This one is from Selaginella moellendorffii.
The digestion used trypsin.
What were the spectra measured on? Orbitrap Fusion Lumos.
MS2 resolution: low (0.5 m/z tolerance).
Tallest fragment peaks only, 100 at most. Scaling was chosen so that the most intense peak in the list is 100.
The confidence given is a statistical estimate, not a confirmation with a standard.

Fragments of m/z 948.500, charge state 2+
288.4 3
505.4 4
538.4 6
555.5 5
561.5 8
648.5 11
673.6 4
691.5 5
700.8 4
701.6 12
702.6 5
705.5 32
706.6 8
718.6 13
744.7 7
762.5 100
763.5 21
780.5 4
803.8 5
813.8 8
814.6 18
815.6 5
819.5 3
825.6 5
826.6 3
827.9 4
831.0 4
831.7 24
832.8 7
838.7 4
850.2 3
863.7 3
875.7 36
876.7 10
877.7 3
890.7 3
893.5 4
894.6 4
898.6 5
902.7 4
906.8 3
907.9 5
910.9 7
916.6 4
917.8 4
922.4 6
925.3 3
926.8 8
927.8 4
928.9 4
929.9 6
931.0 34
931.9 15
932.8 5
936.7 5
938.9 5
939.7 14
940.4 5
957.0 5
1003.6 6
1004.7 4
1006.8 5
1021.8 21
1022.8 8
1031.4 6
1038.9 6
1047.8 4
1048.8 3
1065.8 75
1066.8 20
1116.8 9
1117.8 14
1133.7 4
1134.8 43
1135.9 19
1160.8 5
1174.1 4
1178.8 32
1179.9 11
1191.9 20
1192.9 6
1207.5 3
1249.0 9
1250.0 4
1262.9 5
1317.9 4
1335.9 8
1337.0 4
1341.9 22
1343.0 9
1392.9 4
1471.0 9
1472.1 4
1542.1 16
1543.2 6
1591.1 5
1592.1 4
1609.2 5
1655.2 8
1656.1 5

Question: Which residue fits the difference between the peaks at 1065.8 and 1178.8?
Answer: It works out to 113.0, which fits leucine or isoleucine (L/I) (residue mass 113.1).

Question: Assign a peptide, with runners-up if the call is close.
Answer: QIIAEYIW(+3.99)IGGSGTDIR (confidence 0.90)

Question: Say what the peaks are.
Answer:
* 288.4 = y(2)
* 538.4 = b(5)-NH3
* 555.5 = b(5)
* 561.5 = y(5)
* 648.5 = y(6)
* 701.6 = b(6)-NH3
* 702.6 = b(6)-NH3 iso1
* 705.5 = y(7)
* 706.6 = y(7) iso1
* 718.6 = b(6)
* 744.7 = y(8)-H2O
* 762.5 = y(8)
* 763.5 = y(8) iso1
* 813.8 = b(7)-H2O
* 814.6 = b(7)-NH3
* 815.6 = b(7)-NH3 iso1
* 831.7 = b(7)
* 832.8 = b(7) iso1
* 875.7 = y(9)
* 876.7 = y(9) iso1
* 939.7 = precursor-H2O++
* 1021.8 = b(8)
* 1022.8 = b(8) iso1
* 1047.8 = y(10)-H2O
* 1065.8 = y(10)
* 1066.8 = y(10) iso1
* 1116.8 = b(9)-H2O
* 1117.8 = b(9)-NH3
* 1134.8 = b(9)
* 1135.9 = b(9) iso1
* 1160.8 = y(11)-H2O
* 1178.8 = y(11)
* 1179.9 = y(11) iso1
* 1191.9 = b(10)
* 1192.9 = b(10) iso1
* 1249.0 = b(11)
* 1250.0 = b(11) iso1
* 1317.9 = b(12)-H2O
* 1335.9 = b(12)
* 1337.0 = b(12) iso1
* 1341.9 = y(12)
* 1343.0 = y(12) iso1
* 1392.9 = b(13)
* 1471.0 = y(13)
* 1472.1 = y(13) iso1
* 1542.1 = y(14)
* 1543.2 = y(14) iso1
* 1591.1 = b(15)-H2O
* 1655.2 = y(15)
* 1656.1 = y(15) iso1